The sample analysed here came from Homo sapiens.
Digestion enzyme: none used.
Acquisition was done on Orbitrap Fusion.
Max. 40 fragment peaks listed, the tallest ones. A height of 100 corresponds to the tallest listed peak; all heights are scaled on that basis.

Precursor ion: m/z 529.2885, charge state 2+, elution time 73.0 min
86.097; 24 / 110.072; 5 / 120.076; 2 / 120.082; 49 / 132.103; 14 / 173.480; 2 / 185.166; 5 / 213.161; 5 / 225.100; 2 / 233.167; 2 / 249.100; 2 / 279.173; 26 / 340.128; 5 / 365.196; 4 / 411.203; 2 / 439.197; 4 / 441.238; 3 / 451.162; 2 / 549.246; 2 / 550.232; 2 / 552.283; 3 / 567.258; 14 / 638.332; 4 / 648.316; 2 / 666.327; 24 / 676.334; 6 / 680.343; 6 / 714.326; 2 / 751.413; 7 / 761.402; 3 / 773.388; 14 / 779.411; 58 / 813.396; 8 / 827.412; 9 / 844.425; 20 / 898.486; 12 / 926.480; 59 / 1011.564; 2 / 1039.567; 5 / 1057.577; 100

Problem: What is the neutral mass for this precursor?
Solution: Take the m/z, subtract 1.00728, multiply what remains by 2, and you get 1056.562 Da.

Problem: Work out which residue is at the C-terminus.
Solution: Leucine or isoleucine, L/I.

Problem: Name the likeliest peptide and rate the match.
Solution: VQHSDVLFL
Confidence in the match: confident

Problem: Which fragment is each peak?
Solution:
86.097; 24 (immonium L/I) / 110.072; 5 (immonium H) / 120.076; 2 (?) / 120.082; 49 (immonium F) / 132.103; 14 (y1) / 173.480; 2 (?) / 185.166; 5 (internal VL-CO) / 213.161; 5 (internal VL) / 225.100; 2 (internal HS) / 233.167; 2 (?) / 249.100; 2 (?) / 279.173; 26 (y2) / 340.128; 5 (internal HSD) / 365.196; 4 (b3) / 411.203; 2 (?) / 439.197; 4 (internal HSDV) / 441.238; 3 (?) / 451.162; 2 (?) / 549.246; 2 (b5-H2O) / 550.232; 2 (b5-NH3) / 552.283; 3 (?) / 567.258; 14 (b5) / 638.332; 4 (a6) / 648.316; 2 (b6-H2O) / 666.327; 24 (b6) / 676.334; 6 (?) / 680.343; 6 (?) / 714.326; 2 (?) / 751.413; 7 (a7) / 761.402; 3 (b7-H2O) / 773.388; 14 (?) / 779.411; 58 (b7) / 813.396; 8 (?) / 827.412; 9 (?) / 844.425; 20 (?) / 898.486; 12 (a8) / 926.480; 59 (b8) / 1011.564; 2 (?) / 1039.567; 5 (?) / 1057.577; 100 (parent)

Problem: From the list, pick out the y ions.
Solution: y1 and y2.